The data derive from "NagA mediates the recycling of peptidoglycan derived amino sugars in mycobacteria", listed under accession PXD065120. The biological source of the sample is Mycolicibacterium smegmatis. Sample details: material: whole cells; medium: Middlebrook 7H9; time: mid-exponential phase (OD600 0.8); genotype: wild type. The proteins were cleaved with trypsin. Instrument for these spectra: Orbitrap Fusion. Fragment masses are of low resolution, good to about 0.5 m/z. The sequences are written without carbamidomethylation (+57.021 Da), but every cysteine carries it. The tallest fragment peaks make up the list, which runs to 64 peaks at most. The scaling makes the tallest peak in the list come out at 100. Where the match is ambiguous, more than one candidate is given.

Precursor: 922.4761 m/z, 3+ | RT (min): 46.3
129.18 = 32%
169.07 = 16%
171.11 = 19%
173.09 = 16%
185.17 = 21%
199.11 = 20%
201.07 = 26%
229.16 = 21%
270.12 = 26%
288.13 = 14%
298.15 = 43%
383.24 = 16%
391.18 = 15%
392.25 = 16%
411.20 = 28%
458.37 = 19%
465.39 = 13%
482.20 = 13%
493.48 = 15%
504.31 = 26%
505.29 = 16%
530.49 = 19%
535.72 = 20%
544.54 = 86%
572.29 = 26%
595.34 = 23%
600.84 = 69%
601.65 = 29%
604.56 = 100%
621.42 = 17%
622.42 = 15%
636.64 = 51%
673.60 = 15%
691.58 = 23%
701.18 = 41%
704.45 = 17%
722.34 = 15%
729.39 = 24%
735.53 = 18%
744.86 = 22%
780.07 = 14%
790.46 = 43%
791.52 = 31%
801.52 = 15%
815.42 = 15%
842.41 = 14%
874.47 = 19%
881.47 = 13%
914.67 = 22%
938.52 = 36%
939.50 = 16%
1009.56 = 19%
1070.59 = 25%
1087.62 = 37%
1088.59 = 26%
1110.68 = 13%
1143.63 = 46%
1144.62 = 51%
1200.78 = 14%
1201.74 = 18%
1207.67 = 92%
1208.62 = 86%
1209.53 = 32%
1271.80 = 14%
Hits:
1. TGKPGHVLPAEIAESAPTAGLM[Oxidation]QTSSAK, probability 99%
PTMs: oxidation on M22
Molecular formula: C118H197N33O41S
Theoretical neutral mass: 2764.4065 Da
Mass error: -0.0 ppm
Matched intensity: 57%
Cleavages seen: 14 of 27
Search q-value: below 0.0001
Protein's organism: Mycolicibacterium smegmatis
Observed mass: 2764.406 Da
Stretches of unproven order: T1-L8, P9-E11, L21-M22, S25-K28
Ion assignments: 604.56: y12++; 1207.67: y12+; 544.54: b11++; 1208.62: y12+ 13C; 600.84: b12++; 636.64: b13++; 790.46: b8+; 701.18: b14++; 1087.62: b11+; 938.52: y9+; 129.18: y1-H2O+; 270.12: b3-NH3+; 1088.59: b11+ 13C; 201.07: y2-NH3+; 1070.59: b11-NH3+; 914.67: b19++; 744.86: b15++; 1009.56: y10+; 735.53: b15-H2O++; 621.42: y6+; 939.50: y9+ 13C; 392.25: y4+; 493.48: y5+; 288.13: y3-NH3+; 1271.80: b13+; 780.07: b16++; 1200.78: b12+; 1110.68: y11+; 881.47: y8+